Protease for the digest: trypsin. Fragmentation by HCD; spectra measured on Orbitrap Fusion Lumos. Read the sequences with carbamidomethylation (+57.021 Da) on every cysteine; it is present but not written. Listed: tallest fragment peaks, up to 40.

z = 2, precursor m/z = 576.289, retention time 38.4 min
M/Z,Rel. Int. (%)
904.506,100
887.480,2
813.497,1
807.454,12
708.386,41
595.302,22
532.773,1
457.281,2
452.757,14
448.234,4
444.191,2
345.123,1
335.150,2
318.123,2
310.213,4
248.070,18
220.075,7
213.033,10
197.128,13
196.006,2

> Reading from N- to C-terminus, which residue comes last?
R = arginine.

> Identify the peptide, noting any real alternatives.
- SCPVIFICR (very strong, 99%)

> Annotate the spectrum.
int PV: 197.13
a2: 220.08
b2: 248.07
int PVI: 310.21
y2-17: 318.12
y2: 335.15
b3: 345.12
b4: 444.19
y3: 448.23
y7^2: 452.76
int PVIF: 457.28
y8^2: 532.77
y4: 595.30
y5: 708.39
y6: 807.45
y7-17: 887.48
y7: 904.51

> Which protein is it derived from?
2-oxoisovalerate dehydrogenase subunit alpha (CTHT_0043530, G0S8V2, Chaetomium thermophilum), residues 268 to 276.

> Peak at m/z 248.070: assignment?
The signal at m/z 248.070 corresponds to b2, namely the first 2 residues (SC), charge 1+.